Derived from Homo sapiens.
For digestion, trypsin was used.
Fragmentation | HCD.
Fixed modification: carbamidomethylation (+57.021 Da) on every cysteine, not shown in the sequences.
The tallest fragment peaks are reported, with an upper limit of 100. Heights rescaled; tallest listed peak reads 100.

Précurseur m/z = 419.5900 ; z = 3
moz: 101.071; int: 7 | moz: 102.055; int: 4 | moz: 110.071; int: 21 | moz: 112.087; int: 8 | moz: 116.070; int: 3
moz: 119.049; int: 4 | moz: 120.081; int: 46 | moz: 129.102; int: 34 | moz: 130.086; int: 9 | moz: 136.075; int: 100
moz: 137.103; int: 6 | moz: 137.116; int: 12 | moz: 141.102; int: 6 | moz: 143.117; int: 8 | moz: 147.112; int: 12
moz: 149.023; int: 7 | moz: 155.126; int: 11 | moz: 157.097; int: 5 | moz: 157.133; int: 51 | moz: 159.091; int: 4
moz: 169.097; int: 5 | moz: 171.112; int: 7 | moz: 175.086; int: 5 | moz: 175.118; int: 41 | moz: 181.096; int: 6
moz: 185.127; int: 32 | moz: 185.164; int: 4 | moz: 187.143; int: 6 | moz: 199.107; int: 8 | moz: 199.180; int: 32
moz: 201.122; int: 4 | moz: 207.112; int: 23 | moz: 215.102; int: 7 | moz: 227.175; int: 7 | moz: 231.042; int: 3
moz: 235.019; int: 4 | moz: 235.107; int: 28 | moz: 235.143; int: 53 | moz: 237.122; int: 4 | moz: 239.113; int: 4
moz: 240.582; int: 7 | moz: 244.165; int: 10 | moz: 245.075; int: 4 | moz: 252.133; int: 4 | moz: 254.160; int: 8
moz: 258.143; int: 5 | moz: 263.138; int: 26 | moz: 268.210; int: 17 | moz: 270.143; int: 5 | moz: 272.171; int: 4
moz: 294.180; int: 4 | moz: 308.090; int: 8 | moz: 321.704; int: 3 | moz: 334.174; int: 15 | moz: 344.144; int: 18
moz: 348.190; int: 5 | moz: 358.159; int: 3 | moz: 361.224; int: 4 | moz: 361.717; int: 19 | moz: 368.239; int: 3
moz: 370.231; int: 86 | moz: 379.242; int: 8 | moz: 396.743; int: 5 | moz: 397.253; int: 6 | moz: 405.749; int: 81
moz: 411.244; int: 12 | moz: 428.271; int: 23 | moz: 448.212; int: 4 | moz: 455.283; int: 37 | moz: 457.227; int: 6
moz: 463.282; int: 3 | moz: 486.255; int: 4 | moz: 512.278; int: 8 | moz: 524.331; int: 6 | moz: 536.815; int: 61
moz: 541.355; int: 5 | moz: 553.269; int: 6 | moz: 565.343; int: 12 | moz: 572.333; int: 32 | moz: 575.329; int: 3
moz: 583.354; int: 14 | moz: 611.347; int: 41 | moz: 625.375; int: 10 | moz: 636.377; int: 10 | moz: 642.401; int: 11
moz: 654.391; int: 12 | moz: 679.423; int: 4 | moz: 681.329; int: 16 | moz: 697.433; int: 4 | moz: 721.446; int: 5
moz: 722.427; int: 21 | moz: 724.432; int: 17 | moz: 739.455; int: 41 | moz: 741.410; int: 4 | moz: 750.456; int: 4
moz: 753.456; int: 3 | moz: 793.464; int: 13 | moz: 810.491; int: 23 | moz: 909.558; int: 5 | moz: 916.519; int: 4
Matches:
#1 LAYVAPTIPRR, probability 90%
Formula: C58H97N17O14; Backbone bonds with an ion: 9 of 10; From protein: Protein phosphatase 1 regulatory subunit 12A (PPP1R12A, O14974); Position in protein: 494-504; Neutral mass: 1255.748 Da
Explained peaks: 112.087: Imm-R-NH3 | 136.075: Imm-Y | 141.102: int(AP-CO) | 143.117: int(VA-CO) | 157.133: a2 | 169.097: int(AP) | 171.112: int(VA) | 175.118: y1 | 181.096: int(PT-H2O) | 185.127: b2 | 199.107: int(PT) | 207.112: int(AY-CO) | 235.107: int(AY) | 235.143: int(YV-CO) | 252.133: int(APT-H2O) | 254.160: int(PR) | 263.138: int(YV) | 270.143: int(APT) | 321.704: y5²⁺ | 334.174: int(AYV) | 348.190: b3 | 361.224: y6-H2O²⁺ | 361.717: y6-NH3²⁺ | 370.231: y6²⁺ | 396.743: y7-H2O²⁺ | 405.749: y7²⁺ | 411.244: y3-NH3 | 428.271: y3 | 455.283: y8²⁺ | 524.331: y4-NH3 | 536.815: y9²⁺ | 541.355: y4 | 565.343: int(PTIPR) | 572.333: y10²⁺ | 625.375: y5-NH3 | 642.401: y5 | 721.446: y6-H2O | 722.427: y6-NH3 | 739.455: y6 | 793.464: y7-NH3 | 810.491: y7 | 909.558: y8